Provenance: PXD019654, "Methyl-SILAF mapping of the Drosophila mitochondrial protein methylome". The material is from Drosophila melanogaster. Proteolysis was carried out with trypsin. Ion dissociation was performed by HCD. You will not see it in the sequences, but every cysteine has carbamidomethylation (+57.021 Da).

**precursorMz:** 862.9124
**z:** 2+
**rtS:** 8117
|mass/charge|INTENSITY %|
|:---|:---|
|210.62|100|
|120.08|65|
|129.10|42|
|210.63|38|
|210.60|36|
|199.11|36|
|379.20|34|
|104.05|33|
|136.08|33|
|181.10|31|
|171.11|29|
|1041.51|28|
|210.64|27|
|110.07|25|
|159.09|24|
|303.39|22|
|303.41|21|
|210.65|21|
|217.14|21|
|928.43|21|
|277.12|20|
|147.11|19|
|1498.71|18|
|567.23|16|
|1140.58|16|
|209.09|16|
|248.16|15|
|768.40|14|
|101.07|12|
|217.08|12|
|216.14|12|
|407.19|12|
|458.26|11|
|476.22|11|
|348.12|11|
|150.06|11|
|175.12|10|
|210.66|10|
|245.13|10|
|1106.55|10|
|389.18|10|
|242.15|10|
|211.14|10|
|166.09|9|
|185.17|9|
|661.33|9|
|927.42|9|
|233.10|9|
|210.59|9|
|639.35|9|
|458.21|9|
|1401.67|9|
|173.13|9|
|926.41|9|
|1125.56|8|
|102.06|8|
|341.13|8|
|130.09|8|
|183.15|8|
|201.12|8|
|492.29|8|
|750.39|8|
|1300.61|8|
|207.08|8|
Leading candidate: EPPTCVLCEFIMTK (very high)
Modified residues: only the fixed ones | Theoretical neutral mass: 1723.7983 Da | Matched intensity: 39% | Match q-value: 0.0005 | From protein: BcDNA.GH08312 (Sap-r, Q9Y125) | Taxon: Drosophila melanogaster | Observed mass: 1723.810 Da
Interpreted peaks: 102.06 (a1) | 104.05 (imm. M) | 120.08 (imm. F) | 129.10 (y1-H2O) | 130.09 (y1-NH3) | 147.11 (y1) | 199.11 (a2) | 209.09 (b2-H2O) | 248.16 (y2) | 379.20 (y3) | 407.19 (b4-H2O) | 458.21 (PTCV internal) | 492.29 (y4) | 567.23 (b5-H2O) | 639.35 (y5) | 750.39 (y6-H2O) | 768.40 (y6) | 928.43 (y7) | 1041.51 (y8) | 1140.58 (y9) | 1300.61 (y10) | 1401.67 (y11) | 1498.71 (y12)